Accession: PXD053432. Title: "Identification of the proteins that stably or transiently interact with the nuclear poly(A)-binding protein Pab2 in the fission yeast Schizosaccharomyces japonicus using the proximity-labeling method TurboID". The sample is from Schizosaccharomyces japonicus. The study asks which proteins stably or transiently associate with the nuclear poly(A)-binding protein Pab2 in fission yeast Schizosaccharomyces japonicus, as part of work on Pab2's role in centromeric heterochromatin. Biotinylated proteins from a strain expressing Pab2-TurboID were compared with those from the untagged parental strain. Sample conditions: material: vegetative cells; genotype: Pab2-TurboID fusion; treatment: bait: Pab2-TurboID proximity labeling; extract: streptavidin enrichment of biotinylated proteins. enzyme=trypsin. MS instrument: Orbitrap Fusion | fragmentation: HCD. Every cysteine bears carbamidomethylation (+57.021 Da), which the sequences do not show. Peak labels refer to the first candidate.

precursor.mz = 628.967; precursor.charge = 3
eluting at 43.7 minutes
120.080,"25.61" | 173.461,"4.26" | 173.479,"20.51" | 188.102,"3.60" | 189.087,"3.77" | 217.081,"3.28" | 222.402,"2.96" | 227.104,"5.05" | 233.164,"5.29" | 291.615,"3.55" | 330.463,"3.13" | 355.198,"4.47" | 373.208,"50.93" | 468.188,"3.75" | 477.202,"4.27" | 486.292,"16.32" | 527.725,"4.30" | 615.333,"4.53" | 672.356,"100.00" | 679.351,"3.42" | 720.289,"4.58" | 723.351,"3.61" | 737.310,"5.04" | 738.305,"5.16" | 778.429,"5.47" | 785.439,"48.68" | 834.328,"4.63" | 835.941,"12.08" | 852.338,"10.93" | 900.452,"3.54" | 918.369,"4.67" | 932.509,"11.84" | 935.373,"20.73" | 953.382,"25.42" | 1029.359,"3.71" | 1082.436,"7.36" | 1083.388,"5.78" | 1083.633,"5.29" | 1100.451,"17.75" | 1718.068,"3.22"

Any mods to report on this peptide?
Negative.

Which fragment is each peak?
373.208,y3 +PEK
486.292,y4 +L
615.333,y5 +E
672.356,y6 +G
785.439,y7 +L
932.509,y8 +F
737.310,b6
852.338,b7 +D
953.382,b8 +T
1100.451,b9 +F
355.198,y3-H2O
720.289,b6-NH3
834.328,b7-H2O
935.373,b8-H2O
468.188,b8-H2O 2+
1082.436,b9-H2O
188.102,a2
189.087,internal TD-CO
217.081,internal TD
227.104,internal PE
120.080,imm. F

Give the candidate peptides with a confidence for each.
NTDKDYDTFLGELPEK - 99%